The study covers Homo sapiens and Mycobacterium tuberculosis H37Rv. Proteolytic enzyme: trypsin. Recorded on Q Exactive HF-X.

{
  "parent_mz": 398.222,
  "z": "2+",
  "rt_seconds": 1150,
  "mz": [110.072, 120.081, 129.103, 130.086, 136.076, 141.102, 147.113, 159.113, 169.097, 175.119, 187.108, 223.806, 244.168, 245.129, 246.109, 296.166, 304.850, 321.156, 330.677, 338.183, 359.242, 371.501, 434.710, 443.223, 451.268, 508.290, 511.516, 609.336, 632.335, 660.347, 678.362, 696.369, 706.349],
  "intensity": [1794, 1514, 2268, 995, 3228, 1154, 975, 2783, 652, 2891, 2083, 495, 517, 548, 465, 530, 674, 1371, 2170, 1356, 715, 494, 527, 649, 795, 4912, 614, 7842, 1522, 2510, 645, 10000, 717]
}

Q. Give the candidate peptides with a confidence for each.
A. VSTGLYR
Confidence: secure, 99%

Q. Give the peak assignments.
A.
- 175.119: y1
- 338.183: y2
- 451.268: y3
- 508.290: y4
- 609.336: y5
- 696.369: y6
- 187.108: b2
- 321.156: y2-NH3
- 296.166: y5-H2O(2+)
- 678.362: y6-H2O
- 169.097: b2-H2O
- 159.113: a2
- 246.109: int. STG
- 136.076: imm. Y

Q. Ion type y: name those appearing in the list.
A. y1, y2, y3, y4, y5 and y6.